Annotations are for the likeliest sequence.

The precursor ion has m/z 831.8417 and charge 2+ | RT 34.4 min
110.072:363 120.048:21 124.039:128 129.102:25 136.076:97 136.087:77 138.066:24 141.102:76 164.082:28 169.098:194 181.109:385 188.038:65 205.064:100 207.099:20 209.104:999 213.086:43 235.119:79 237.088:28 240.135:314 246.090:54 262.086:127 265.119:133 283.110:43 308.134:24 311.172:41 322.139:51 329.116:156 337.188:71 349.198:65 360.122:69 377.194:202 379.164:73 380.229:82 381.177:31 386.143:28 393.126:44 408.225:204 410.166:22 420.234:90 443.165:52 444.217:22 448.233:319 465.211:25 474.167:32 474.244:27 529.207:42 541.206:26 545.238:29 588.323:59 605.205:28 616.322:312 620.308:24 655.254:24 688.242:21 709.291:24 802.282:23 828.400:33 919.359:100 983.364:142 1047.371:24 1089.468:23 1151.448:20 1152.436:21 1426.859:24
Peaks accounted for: 329.12 -> y2 | 386.14 -> y3 | 443.17 -> y4 | 688.24 -> y7 | 1047.37 -> y10 | 209.10 -> b2 | 377.19 -> b4 | 448.23 -> b5 | 616.32 -> b7 | 828.40 -> b9 | 1089.47 -> b12 | 545.24 -> b12++ | 265.12 -> y2-CH4SO | 322.14 -> y3-CH4SO | 379.16 -> y4-CH4SO | 983.36 -> y10-CH4SO | 1151.45 -> y12-CH4SO | 181.11 -> a2 | 349.20 -> a4 | 420.23 -> a5 | 588.32 -> a7 | 141.10 -> internal AP-CO | 169.10 -> internal AP | 205.06 -> internal M[Oxidation]G | 213.09 -> internal PD | 240.14 -> internal APA | 246.09 -> internal GGM | 262.09 -> internal M[Oxidation]GG | 311.17 -> internal APAA | 337.19 -> internal PAAP | 360.12 -> internal PDM[Oxidation] | 381.18 -> internal PAPD | 393.13 -> internal M[Oxidation]GGM | 408.23 -> internal PAAPA | 474.17 -> internal PDM[Oxidation]GG | 605.21 -> internal PDM[Oxidation]GGM | 110.07 -> immonium H | 136.08 -> immonium Y
Candidate sequences:
1) HAPAAPAPDM[Oxidation]GGMGGM[Oxidation]Y: very high
Formula: C69H103N19O23S3
Calculated mass: 1661.6636 Da
Precursor error: +3.1 ppm
Intensity explained: 83%
Backbone bonds with an ion: 10 of 16
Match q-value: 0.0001
From protein: Chaperonin GroEL (groEL, A0AA87TFM2)
Protein positions: 528-544
Neutral mass: 1661.669 Da
Order not shown by the fragments: H1-A2, P3-A4, P6-A7, P8-D9, M16-Y17

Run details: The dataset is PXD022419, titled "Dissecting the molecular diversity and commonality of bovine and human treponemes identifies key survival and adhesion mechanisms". Sample details: material: cell pellet. The digest was prepared with trypsin. For these measurements the instrument was Q Exactive.